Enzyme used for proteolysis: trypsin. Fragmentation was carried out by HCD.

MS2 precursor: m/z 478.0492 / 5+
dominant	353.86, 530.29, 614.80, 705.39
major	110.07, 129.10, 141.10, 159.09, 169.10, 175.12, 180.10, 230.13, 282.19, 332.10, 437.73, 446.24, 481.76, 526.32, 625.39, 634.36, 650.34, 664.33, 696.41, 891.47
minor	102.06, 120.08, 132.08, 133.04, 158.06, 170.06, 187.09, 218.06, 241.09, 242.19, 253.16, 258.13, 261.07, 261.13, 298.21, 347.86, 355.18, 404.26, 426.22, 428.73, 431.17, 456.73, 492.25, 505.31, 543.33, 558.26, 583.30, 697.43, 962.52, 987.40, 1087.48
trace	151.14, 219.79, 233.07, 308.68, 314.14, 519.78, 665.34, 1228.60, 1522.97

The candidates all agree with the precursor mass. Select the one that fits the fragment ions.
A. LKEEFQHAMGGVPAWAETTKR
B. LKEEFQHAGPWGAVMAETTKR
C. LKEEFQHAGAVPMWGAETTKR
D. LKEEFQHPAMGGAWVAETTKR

LKEEFQHAMGGVPAWAETTKR, option A. Tally of matched b and y ions: 18 for A, 9 for B, 9 for C and 9 for D.

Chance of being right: 98%
Fragment matches: imm E at 102.06 | imm H at 110.07 | imm F at 120.08 | int. PA-CO at 141.10 | imm W at 159.09 | int. PA at 169.10 | y1 at 175.12 | int. AW-CO at 230.13 | b2 at 242.19 | y4(2+) at 253.16 | int. AW at 258.13 | y5-H2O(2+) at 308.68 | y9(3+) at 353.86 | int. PAW at 355.18 | y3 at 404.26 | int. PAWA at 426.22 | y7-NH3(2+) at 437.73 | y7(2+) at 446.24 | b7(2+) at 456.73 | y8(2+) at 481.76 | b8(2+) at 492.25 | y4 at 505.31 | y9(2+) at 530.29 | b11(2+) at 614.80 | y5 at 634.36 | b12(2+) at 664.33 | y6 at 705.39 | y7 at 891.47 | y8 at 962.52 | b11 at 1228.60